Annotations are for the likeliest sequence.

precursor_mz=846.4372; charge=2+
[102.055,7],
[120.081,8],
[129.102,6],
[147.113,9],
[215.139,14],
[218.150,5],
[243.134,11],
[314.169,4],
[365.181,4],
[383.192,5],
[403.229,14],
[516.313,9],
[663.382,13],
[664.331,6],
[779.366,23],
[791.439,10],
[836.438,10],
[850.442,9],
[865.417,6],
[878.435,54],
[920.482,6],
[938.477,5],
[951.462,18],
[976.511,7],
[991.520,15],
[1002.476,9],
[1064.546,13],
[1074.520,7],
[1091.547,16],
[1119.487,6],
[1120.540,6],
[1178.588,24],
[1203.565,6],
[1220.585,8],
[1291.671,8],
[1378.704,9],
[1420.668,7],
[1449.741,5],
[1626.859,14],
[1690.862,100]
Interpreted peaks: a1 = 102.055; y1-H2O = 129.102; y1 = 147.113; a2 = 215.139; b2 = 243.134; b3 = 314.169; b4-H2O = 383.192; y8 = 836.438; y9 = 951.462; y10 = 1064.546; y11 = 1178.588; y12 = 1291.671; y13 = 1378.704; y14 = 1449.741
Peptide: ELASLNLDTSSLSDVK
P(correct): 0.99
Alternative assignments: none
Chemical formula: C71H122N18O29 | Explained intensity: 28% | Bond coverage: 8 of 15 | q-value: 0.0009 | Measured neutral mass: 1690.860 Da | Cleavage: one end was not made by the enzyme

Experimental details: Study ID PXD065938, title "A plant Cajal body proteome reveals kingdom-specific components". organism=Nicotiana benthamiana. The sample: material: leaf nuclear fractions and isolated Cajal bodies; extract: fluorescence-activated sorted nuclei and particles, crosslink reversed; method: label-free, Orbitrap Exploris 480, top20 HCD; pooled peak list. Digestion protease: trypsin. Fragment peaks have been charge-reduced to 1+ wherever their charge could be determined.